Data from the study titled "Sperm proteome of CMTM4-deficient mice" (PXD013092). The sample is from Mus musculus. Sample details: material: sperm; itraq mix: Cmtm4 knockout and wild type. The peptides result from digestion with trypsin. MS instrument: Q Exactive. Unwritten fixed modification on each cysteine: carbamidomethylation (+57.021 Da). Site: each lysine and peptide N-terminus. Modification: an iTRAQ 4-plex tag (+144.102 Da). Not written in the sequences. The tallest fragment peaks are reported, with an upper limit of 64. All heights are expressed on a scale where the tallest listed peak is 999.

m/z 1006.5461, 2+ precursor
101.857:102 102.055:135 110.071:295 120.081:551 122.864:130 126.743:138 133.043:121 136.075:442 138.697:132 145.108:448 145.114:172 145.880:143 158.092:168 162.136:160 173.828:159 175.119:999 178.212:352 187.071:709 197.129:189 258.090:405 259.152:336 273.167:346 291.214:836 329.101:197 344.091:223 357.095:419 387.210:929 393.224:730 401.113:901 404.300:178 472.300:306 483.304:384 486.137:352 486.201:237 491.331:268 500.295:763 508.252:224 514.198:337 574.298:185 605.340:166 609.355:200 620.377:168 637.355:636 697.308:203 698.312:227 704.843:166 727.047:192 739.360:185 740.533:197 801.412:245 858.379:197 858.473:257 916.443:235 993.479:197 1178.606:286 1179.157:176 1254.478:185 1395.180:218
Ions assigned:
y1: 175.12
y3: 393.22
y4: 508.25
y9: 993.48
b1: 259.15
b2: 387.21
b3: 500.30
b4: 637.36
y1-NH3: 158.09
a3: 472.30
a4: 609.36
imm(H): 110.07
imm(F): 120.08
cleaved tag: 145.11
Proposed peptide: NQLHVVLAMSPIGDAFR - 99%
Modified residues: only the fixed ones
Chemical formula: C87[13C]3H146N25[15N]O24S
Theoretical neutral mass: 2011.0795 Da
Precursor mass error: -0.9 ppm
Bonds covered: 8 of 16
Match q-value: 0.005